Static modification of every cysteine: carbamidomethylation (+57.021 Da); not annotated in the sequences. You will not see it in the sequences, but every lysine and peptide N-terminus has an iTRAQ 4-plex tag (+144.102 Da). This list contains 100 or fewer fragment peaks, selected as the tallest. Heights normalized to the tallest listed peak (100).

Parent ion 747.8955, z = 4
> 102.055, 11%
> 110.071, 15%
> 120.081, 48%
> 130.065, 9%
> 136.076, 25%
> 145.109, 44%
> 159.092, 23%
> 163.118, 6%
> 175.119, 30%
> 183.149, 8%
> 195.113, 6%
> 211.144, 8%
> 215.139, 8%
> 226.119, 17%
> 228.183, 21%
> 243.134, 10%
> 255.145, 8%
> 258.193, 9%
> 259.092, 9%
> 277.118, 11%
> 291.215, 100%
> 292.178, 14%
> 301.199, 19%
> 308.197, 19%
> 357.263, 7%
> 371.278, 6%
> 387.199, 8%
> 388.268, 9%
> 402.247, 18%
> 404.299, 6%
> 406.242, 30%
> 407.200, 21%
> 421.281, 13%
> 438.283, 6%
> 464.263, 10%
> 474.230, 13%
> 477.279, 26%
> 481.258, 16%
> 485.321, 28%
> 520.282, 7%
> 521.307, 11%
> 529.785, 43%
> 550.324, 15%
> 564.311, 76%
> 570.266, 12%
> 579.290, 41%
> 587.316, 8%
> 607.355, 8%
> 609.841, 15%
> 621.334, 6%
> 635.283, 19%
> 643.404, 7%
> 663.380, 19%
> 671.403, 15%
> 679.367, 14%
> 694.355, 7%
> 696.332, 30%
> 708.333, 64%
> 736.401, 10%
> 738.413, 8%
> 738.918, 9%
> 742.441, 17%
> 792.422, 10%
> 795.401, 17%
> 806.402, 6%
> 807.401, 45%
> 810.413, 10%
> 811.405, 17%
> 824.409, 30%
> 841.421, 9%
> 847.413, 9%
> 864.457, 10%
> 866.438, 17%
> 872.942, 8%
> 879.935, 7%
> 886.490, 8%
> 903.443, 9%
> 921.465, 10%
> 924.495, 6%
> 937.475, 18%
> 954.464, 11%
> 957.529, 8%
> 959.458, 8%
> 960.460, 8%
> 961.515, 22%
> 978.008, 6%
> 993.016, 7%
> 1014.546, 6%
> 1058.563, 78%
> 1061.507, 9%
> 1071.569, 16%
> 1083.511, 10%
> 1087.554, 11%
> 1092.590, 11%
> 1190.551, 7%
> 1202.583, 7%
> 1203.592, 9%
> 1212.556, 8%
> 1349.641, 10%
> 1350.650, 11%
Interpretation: FATDEVFEEYKPPIIEEVSADK
Match probability: 90%
Modifications: only the fixed ones
Precursor mass error: +4.9 ppm
Share of listed intensity explained: 43%
Source protein: Fibrous sheath CABYR-binding protein (Fscb, A1EGX6)
Position in protein: 420-441
Taxon: Mus musculus
Observed mass: 2987.553 Da
Order not fixed by the main ion series: A2-T3, Y10-K11, P13-I14
Interpreted peaks: Imm-E = 102.055, Imm-F = 120.081, Imm-Y = 136.076, intact tag = 145.109, y2-17^2 = 195.113, y1 = 291.215, b1 = 292.178, int(PPI) = 308.197, y2 = 406.242, int(PPII) = 421.281, b3 = 464.263, y3 = 477.279, int(PPIIE) = 550.324, y4 = 564.311, b4 = 579.290, y5 = 663.380, int(PPIIEE) = 679.367, int(EEYK) = 694.355, b5 = 708.333, y6 = 792.422, b6 = 807.401, b11^2 = 824.409, b12^2 = 872.942, y7 = 921.465, b7 = 954.464, b14^2 = 978.008, b8 = 1083.511, b9 = 1212.556

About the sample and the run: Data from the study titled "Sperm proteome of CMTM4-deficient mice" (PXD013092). Sample origin: Mus musculus. Digest: trypsin. These spectra were measured on Q Exactive.